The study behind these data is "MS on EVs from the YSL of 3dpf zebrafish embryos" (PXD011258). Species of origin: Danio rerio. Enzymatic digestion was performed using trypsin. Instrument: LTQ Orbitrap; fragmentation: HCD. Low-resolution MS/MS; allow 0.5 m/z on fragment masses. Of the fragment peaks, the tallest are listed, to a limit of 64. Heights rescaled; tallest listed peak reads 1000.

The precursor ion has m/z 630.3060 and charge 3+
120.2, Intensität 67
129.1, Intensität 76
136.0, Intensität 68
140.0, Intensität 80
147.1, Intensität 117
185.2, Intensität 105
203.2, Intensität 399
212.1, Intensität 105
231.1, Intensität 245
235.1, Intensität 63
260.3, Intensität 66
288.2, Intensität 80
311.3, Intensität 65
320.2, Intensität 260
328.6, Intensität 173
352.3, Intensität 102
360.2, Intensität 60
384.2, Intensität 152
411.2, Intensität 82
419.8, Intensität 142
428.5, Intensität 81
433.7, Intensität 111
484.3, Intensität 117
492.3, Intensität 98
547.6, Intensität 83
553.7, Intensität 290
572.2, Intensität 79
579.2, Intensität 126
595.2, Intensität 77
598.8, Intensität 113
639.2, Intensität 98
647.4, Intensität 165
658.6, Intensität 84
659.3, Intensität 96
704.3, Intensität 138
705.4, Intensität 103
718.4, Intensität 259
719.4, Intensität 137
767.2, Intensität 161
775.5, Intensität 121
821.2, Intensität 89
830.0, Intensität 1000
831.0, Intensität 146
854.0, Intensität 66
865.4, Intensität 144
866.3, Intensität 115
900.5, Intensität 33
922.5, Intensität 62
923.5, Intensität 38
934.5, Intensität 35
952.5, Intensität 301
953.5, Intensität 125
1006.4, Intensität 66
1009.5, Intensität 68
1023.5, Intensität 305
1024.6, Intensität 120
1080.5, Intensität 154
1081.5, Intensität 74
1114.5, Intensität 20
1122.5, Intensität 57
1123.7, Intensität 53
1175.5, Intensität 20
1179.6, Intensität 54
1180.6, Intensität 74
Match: TEPNMH[Carbamidomethyl]VASFAYSHIK
Confidence: fair, 75%
Could also be: TEPNM[Carbamidomethyl]HVASFAYSHIK (speculative, 10%)
The fragments leave the site open.
Observed mass: 1887.896 Da
Identified fragments, assuming the first: y(1) at 147.1, y(2) at 260.3, y(4) at 484.3, y(5) at 647.4, y(6) at 718.4, y(7) at 865.4, y(8) at 952.5, y(9) at 1023.5, y(10) at 1122.5, y(11)^2+ at 659.3, y(14)^2+ at 830.0, b(2) at 231.1, b(6) at 767.2, b(6)^2+ at 384.2, y(1)-H2O at 129.1, y(8)-H2O at 934.5, a(2) at 203.2, Imm-F at 120.2, Imm-Y at 136.0, y(6) isotope at 719.4, y(8) isotope at 953.5, y(9) isotope at 1024.6